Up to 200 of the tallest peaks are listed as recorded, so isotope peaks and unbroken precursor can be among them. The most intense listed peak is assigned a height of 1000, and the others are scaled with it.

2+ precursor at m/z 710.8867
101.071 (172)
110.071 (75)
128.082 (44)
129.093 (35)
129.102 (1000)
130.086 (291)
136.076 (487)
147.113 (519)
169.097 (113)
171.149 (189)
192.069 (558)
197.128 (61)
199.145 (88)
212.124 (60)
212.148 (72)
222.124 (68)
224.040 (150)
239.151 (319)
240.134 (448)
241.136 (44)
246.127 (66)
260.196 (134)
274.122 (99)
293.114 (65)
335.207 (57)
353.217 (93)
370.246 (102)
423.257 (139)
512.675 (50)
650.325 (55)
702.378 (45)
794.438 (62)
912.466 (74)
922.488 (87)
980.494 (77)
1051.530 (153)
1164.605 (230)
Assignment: QKLEQELEYLK (confident)
Mods: none | Elemental formula: C64H105N15O21 | Theoretical neutral mass: 1419.7609 Da | Mass error: -1.5 ppm | Intensity explained: 70% | From protein: Transcription elongation factor GreA (greA, P80240) | Precursor neutral mass: 1419.759 Da | Residues the ladder does not order: Q1-K2, E6-E8
Peak identities: y1-H2O = 129.10, y1 = 147.11, imm Y = 136.08, b2-NH3 = 240.13, b2-H2O = 239.15, y1-NH3 = 130.09, y9 = 1164.61, a1 = 101.07, y8 = 1051.53, y3 = 423.26, y2 = 260.20, b3 = 370.25, b3-NH3 = 353.22, y7 = 922.49, b8-H2O = 980.49, int(EY) = 293.11, y6 = 794.44, parent-NH3^2 = 702.38, b2-NH3 iso1 = 241.14

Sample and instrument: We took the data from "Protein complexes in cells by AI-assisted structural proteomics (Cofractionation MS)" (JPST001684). The biological source of the sample is Bacillus subtilis subsp. subtilis str. 168. B. subtilis 168 cells crosslinked in cell with DSSO or untreated, lysed, native size-exclusion co-fractionation, trypsin digestion, C18 cleanup; label-free LC-MS/MS on Q Exactive HF with Ultimate 3000, 90 min gradient; MaxQuant peak lists. Sample details: strain: 168. Proteolysis: trypsin.